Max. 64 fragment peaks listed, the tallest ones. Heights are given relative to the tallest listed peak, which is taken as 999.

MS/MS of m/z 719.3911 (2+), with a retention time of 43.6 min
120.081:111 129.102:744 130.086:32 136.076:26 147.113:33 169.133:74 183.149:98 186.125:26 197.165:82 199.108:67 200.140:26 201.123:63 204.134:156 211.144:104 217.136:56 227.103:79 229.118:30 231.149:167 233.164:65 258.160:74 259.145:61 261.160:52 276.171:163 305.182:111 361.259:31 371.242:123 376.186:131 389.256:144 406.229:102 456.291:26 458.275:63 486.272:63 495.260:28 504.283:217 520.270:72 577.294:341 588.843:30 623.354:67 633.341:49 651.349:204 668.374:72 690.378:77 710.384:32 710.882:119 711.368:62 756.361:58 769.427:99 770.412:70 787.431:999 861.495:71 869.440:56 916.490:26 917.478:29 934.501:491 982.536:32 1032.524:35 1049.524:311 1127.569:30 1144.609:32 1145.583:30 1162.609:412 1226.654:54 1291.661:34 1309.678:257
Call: KFLDFPIGNTTGK
Confidence: almost certain, 99%
Alternatives: none close
Mods: none | Calculated monoisotopic mass: 1436.7664 Da | Share of listed intensity explained: 84% | Bonds covered: 12 of 12 | Observed mass: 1436.768 Da
Identified fragments:
120.08,F immonium
129.10,y1-H2O
130.09,y1-NH3
147.11,y1
183.15,internal PI-CO
186.13,y2-H2O
201.12,internal LD-CO
204.13,y2
211.14,internal PI
229.12,internal LD
233.16,internal FL-CO
258.16,b2-H2O
259.15,b2-NH3
261.16,internal FL
276.17,b2
305.18,y3
361.26,a3
371.24,b3-H2O
376.19,internal FLD
389.26,b3
406.23,y4
486.27,b4-H2O
504.28,b4
520.27,y5
577.29,y6
623.35,a5
633.34,b5-H2O
651.35,b5
690.38,y7
710.38,parent-H2O++
710.88,parent-NH3++
769.43,y8-H2O
787.43,y8
916.49,y9-H2O
917.48,y9-NH3
934.50,y9
1049.52,y10
1144.61,y11-H2O
1145.58,y11-NH3
1162.61,y11
1291.66,b12
1309.68,y12

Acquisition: The origin of the sample is Homo sapiens. The peptides result from digestion with trypsin. The technique used to fragment the peptides was HCD.